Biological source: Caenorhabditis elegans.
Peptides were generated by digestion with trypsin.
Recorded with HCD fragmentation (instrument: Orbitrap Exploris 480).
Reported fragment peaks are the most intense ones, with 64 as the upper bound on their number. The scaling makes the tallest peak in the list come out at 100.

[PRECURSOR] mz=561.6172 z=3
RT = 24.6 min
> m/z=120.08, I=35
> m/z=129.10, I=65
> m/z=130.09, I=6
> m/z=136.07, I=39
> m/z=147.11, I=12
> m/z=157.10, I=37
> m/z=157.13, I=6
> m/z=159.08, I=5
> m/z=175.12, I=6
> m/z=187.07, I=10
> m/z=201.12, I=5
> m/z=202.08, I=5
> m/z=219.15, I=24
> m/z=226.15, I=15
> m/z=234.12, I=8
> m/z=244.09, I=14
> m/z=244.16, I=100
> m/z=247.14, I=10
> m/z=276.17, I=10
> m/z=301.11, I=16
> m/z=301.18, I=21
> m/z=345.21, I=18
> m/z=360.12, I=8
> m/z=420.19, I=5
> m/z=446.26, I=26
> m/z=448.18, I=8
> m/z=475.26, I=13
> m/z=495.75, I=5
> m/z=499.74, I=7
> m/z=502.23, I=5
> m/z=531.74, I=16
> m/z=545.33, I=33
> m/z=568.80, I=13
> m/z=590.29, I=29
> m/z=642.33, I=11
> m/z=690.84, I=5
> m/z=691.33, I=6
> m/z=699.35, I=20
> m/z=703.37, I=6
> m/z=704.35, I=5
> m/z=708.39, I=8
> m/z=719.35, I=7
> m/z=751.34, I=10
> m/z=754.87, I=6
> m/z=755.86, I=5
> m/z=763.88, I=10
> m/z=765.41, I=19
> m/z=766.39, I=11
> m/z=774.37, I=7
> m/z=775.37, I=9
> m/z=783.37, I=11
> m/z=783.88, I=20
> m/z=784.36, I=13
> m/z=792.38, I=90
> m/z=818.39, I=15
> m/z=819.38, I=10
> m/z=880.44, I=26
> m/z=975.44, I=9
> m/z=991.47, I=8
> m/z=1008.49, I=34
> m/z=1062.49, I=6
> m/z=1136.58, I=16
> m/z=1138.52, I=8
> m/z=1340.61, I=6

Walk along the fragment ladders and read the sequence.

The precursor m/z of 561.6172 at charge 3+ translates to a neutral mass of 1681.830 Da.

y ladder, read from the C-terminal end, beginning with water plus a proton (19.018):
y1 147.11: +128.09 = K
y2 244.16: +97.05 = P
y3 345.21: +101.05 = T
y4 446.26: +101.05 = T
y5 545.33: +99.07 = V
y6 708.39: +163.06 = Y
y7 765.41: +57.02 = G
y8 880.44: +115.03 = D
y9 1008.49: +128.05 = Q
y10 1136.58: +128.09 = K
Last y ion to whole peptide (MH+): 546.26 = unidentified residues

The b series goes from the N-terminus, and its starting value is a proton (1.007):
b(n) 157.10: +156.09 = a gap that may be R, or G + V (this step gives no order)
b(n) 975.44: +818.34 = unidentified residues
b(n) 1138.52: +163.08 = Y

Given the precursor mass, the b ion at 157.10 and the y ion at 1136.58 break bonds that are 390.16 apart: unidentified residues

These steps get as far as [156.09 Da][390.16 Da]KQDGYVTTPK, leaving the gaps open.

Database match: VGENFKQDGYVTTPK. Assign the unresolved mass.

156.09 Da is VG, whose residues add up to 156.090.
390.16 Da is ENF, whose residues add up to 390.154.
Its calculated mass is 1681.831 Da, and the precursor gives 1681.830.

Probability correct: 0.99
What each peak is: imm. F 120.08, a2 129.10, y1-NH3 130.09, imm. Y 136.07, y1 147.11, b2 157.10, internal-GE-CO 159.08, internal-GE 187.07, internal-VT 201.12, y2-H2O 226.15, internal-EN 244.09, y2 244.16, internal-FK 276.17, internal-GEN 301.11, y3 345.21, y4 446.26, internal-GENF 448.18, y9-H2O^2 495.75, y5 545.33, y10^2 568.80, y11^2 642.33, y12-NH3^2 690.84, y12^2 699.35, y6 708.39, y13-H2O^2 754.87, y13^2 763.88, y7 765.41, y14-H2O^2 783.37, y14-NH3^2 783.88, y14^2 792.38, y8 880.44, b9 975.44, y9-NH3 991.47, y9 1008.49, y10 1136.58, b10 1138.52